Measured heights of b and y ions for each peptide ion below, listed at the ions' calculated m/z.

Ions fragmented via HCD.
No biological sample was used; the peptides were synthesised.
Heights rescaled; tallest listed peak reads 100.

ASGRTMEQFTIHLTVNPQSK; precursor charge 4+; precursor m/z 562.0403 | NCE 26
147.113	7	y1
159.076	24	b2
234.145	7	y2
367.169	11	b7++
431.198	11	b8++
459.256	20	y4
512.283	27	y9++
525.265	2	b14+++
558.287	27	b15+++
568.825	7	y10++
573.299	13	y5
604.287	13	b6
619.349	22	y11++
672.367	11	y6
677.354	2	y17+++
680.327	11	b12++
692.883	53	y12++
696.362	87	y18+++
700.349	2	b19+++
725.372	100	y19+++
733.330	18	b7
736.869	16	b13++
756.912	18	y13++
773.415	20	y7
787.393	13	b14++
821.433	9	y14++
861.388	9	b8
886.499	13	y8
1023.558	4	y9

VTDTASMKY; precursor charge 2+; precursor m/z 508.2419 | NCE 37
182.081	17	y1
201.123	47	b2
310.176	100	y2
316.150	6	b3
417.198	3	b4
441.217	25	y3
528.249	35	y4
599.286	21	y5
700.333	31	y6
815.360	42	y7
916.408	46	y8

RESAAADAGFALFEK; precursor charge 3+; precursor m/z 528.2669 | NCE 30
147.113	12	y1
276.155	7	y2
293.651	5	b6++
351.164	7	b7++
377.710	8	y6++
386.683	8	b8++
415.194	5	b9++
423.224	24	y3
444.220	18	b4
488.728	1	b10++
515.257	54	b5
524.246	3	b11++
536.308	24	y4
586.294	29	b6
607.345	69	y5
701.321	100	b7
754.413	26	y6
772.358	6	b8
811.435	57	y7
829.380	37	b9
882.472	13	y8
997.499	11	y9
1047.485	4	b11

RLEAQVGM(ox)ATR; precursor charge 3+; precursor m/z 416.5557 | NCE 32
175.119	13	y1
235.640	2	b4++
247.623	2	y4++
270.192	8	b2
276.134	3	y5++
276.167	9	y2
299.669	3	b5++
325.668	1	y6++
347.204	31	y3
399.235	44	b3
470.272	58	b4
494.239	13	y4
551.261	55	y5
598.331	100	b5
650.329	15	y6
754.421	6	b7

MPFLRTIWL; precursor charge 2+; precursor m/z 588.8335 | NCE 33
132.102	15	y1
229.101	6	b2
318.181	22	y2
373.705	2	b6++
376.169	10	b3
430.247	2	b7++
523.313	26	y8++
532.313	1	y4
645.354	5	b5
688.414	14	y5
746.402	14	b6
801.498	37	y6
859.486	35	b7
948.567	84	y7
1045.619	100	y8

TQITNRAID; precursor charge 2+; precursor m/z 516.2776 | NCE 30
134.045	3	y1
230.114	87	b2
247.129	4	y2
343.198	8	b3
357.698	4	b6++
393.217	11	b7++
444.245	2	b4
449.759	1	b8++
474.267	3	y4
588.310	10	y5
689.358	60	y6
714.389	2	b6
785.426	13	b7
802.442	100	y7
898.510	1	b8
930.500	2	y8

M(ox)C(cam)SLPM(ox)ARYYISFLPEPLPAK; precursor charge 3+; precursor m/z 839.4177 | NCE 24
147.113	2	y1
308.073	26	b2
315.203	21	y3
376.221	13	y7++
395.105	11	b3
432.763	3	y8++
508.189	9	b4
525.340	15	y5
571.743	8	b9++
653.275	21	b10++
654.382	1	y6
709.817	21	b11++
751.435	100	y7
753.333	15	b12++
826.867	13	b13++
847.469	3	y14++
864.519	15	y8
882.988	3	y15++
883.409	21	b14++
956.505	2	y16++
1005.032	69	y17++
1011.587	11	y9
1061.574	13	y18++
1098.619	23	y10
1101.525	2	b18++
1105.090	29	y19++
1142.479	1	b9
1185.105	5	y20++
1211.703	9	y11
1305.542	4	b10
1418.627	3	b11
1652.727	2	b13
1765.811	3	b14